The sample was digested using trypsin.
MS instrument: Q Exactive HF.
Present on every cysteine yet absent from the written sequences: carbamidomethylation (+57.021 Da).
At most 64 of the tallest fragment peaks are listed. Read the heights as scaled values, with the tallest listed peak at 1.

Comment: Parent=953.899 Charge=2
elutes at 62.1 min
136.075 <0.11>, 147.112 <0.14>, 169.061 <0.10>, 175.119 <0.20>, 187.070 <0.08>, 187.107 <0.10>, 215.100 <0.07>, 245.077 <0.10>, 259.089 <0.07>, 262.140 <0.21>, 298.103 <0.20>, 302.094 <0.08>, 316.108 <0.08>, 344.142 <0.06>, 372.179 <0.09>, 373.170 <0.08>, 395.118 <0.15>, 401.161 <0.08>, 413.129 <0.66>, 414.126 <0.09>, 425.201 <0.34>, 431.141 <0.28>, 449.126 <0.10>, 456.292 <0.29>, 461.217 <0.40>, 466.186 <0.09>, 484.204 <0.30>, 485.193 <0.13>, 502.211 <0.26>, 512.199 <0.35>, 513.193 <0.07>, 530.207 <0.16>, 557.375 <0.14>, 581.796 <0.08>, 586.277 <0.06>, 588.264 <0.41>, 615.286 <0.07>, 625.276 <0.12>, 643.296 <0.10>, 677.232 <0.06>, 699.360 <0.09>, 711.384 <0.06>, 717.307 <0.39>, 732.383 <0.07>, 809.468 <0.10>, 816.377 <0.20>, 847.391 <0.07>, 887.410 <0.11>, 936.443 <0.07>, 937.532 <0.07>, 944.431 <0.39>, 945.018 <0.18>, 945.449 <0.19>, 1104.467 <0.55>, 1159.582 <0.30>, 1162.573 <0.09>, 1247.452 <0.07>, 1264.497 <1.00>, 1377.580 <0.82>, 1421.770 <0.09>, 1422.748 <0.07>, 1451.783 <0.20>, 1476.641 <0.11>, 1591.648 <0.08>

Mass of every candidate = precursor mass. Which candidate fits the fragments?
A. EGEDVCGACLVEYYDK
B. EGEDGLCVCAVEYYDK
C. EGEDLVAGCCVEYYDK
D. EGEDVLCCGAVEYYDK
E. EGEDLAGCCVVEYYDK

Best fit: D
Count of matched b and y ions: 13 for A, 12 for B, 13 for C, 18 for D and 11 for E.

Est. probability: 0.99
Identified fragments:
mz,ion
136.075,immonium Y
147.112,y1
169.061,b2-H2O
187.070,b2
187.107,DV-CO internal
215.100,DV internal
245.077,ED internal
262.140,y2
298.103,b3-H2O
316.108,b3
344.142,EDV internal
413.129,b4-H2O
425.201,y3
431.141,b4
449.126,CCGA internal
502.211,a5
512.199,b5-H2O
530.207,b5
588.264,y4
625.276,b6-H2O
643.296,b6
717.307,y5
816.377,y6
887.410,y7
944.431,y8
1104.467,y9
1247.452,y10-NH3
1264.497,y10
1377.580,y11
1476.641,y12
1591.648,y13